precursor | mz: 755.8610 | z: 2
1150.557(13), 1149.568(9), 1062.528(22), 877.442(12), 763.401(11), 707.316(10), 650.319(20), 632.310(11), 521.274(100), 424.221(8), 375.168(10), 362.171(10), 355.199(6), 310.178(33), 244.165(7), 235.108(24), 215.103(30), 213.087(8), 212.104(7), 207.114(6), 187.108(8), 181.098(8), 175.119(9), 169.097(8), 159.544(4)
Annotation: 187.108: a2, 207.114: int. FS-CO, 212.104: int. PN, 215.103: b2, 235.108: int. FS, 310.178: y2, 362.171: b3, 375.168: int. PNY, 424.221: y3, 521.274: y4, 632.310: y5-H2O, 650.319: y5, 763.401: y6, 877.442: y7, 1062.528: y9, 1149.568: y10
Possible identities: {"VDFSGQNLEPNYK": 0.99}
Modified residues: none
Calculated mass: 1509.7100 Da
Bonds covered: 9 of 12
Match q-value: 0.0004
Protein: EF containing protein (THAPS_269232, B5YMR6)
Observed mass: 1509.707 Da

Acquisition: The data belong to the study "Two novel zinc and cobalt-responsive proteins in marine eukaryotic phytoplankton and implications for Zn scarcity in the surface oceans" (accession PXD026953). Experimental condition: organism: Thalassiosira pseudonana; strain: CCMP1335; material: whole cells; treatment: cobalt added (no zinc); time: log phase; medium: EDTA-buffered trace metal seawater medium. Peptides were generated by digestion with trypsin. Instrument for these spectra: Q Exactive.